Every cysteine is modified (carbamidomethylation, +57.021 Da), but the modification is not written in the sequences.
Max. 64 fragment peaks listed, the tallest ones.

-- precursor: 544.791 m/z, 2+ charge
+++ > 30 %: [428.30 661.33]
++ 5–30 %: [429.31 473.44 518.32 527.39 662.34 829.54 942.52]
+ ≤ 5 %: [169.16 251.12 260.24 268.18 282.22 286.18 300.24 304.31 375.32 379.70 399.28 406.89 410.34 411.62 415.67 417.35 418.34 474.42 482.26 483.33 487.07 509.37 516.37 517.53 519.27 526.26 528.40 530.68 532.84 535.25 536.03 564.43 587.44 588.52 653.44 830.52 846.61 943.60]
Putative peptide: (+27.99)-DVFRDPALK (confidence 0.85)
Calculated mass: 1087.5662 Da
Matched intensity: 81%
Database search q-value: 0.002
Source protein: Large ribosomal subunit protein eL27 (RPL27, P61353)
Organism: Homo sapiens
Precursor neutral mass: 1087.567 Da
Residues the ladder does not order: V2-D5, P6-A7
What each peak is: 661.33: b(5), 428.30: y(4), 662.34: b(5) 13C, 473.44: y(8) 2+, 429.31: y(4) 13C, 942.52: b(8), 829.54: y(7)-NH3 or b(7), 518.32: a(4), 536.03: precursor-H2O 2+, 943.60: b(8) 13C, 526.26: y(5)-NH3, 260.24: y(2), 410.34: y(4)-H2O

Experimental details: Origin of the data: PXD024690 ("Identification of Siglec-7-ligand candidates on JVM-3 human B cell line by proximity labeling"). Organism of origin: Homo sapiens. Recorded for this sample: strain: JVM-3; material: cells; treatment: Siglec-7(R124A)-Fc binding-deficient control bait; extract: streptavidin pull-down of proximity-biotinylated proteins. Digestion was done with trypsin. Fragmentation was carried out by CID, with LTQ Orbitrap Elite as the instrument. Low-resolution MS/MS; allow 0.5 m/z on fragment masses.